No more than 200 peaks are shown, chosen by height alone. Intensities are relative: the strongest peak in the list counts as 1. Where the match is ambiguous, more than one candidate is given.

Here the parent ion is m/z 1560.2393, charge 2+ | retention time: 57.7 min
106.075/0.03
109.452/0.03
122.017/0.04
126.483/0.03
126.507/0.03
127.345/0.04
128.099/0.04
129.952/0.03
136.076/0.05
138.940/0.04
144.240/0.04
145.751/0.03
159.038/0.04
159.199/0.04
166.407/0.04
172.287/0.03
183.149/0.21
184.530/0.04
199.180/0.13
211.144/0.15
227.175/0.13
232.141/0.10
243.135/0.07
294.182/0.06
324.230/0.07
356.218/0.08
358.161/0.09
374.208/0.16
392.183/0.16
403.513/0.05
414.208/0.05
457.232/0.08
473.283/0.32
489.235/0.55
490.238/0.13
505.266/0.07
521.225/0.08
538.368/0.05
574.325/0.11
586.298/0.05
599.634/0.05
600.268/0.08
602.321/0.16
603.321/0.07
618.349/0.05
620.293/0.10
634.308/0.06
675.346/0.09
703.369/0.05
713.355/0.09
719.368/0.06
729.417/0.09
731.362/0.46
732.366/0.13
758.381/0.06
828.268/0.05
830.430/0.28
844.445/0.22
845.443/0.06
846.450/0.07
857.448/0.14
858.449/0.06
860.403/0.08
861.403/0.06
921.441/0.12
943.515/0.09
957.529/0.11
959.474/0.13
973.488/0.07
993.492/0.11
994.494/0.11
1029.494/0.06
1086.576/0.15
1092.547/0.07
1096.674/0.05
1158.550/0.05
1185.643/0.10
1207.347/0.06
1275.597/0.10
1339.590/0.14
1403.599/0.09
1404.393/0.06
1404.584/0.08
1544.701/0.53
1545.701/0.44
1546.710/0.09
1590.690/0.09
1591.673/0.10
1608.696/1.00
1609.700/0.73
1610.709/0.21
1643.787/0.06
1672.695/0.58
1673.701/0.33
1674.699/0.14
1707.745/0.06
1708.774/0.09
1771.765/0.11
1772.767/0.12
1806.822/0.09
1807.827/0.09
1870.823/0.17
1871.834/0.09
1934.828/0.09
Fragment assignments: 1608.70 = y15-CH4SO, 1609.70 = y15-CH4SO M+1, 1672.70 = y15, 489.24 = int PIYD, 731.36 = int PIYDLE, 1673.70 = y15 M+1, 473.28 = y4, 844.45 = b7, 1610.71 = y15-CH4SO M+2, 1870.82 = y17-CH4SO, 392.18 = int IYD, 374.21 = int PIY, 602.32 = int PIYDL, 1086.58 = b9, 1339.59 = y12-CH4SO, 1674.70 = y15 M+2, 857.45 = y8-CH4SO, 490.24 = int PIYD M+1, 732.37 = int PIYDLE M+1, 227.18 = b2, 199.18 = a2, 921.44 = y8, 1772.77 = y16 M+1, 1771.77 = y16, 957.53 = b8, 1185.64 = b10, 232.14 = y2, 1934.83 = y17, 1871.83 = y17-CH4SO M+1, 675.35 = y6, 729.42 = b6, 358.16 = int DLE, 1403.60 = y12, 356.22 = b3, 457.23 = int DLEV, 521.23 = int YDLE, 846.45 = b7 M+2, 603.32 = int PIYDL M+1, 505.27 = int IYDL, 845.44 = b7 M+1, 1029.49 = y10-CH4SO, 858.45 = y8-CH4SO M+1, 758.38 = y7-CH4SO, 136.08 = immonium Y
Leading candidate: ILEPIYDLEVYVPGDYM[Oxidation]GDVM[Oxidation]SDLQGR, 99%
Modified residues: oxidation on M17 and oxidation on M21 | Monoisotopic mass: 3118.4515 Da | Matched intensity: 61% | Bonds covered: 14 of 26

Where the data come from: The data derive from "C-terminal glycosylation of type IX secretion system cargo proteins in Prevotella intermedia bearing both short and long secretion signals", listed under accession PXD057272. This sample is of Prevotella intermedia ATCC 25611 = DSM 20706 origin. Sample conditions: strain: ATCC 25611; medium: brain-heart infusion and tryptic soy broth with hemin, vitamin K and cysteine; time: 24 h growth. Cleaved with trypsin. Instrument: Orbitrap Fusion Lumos.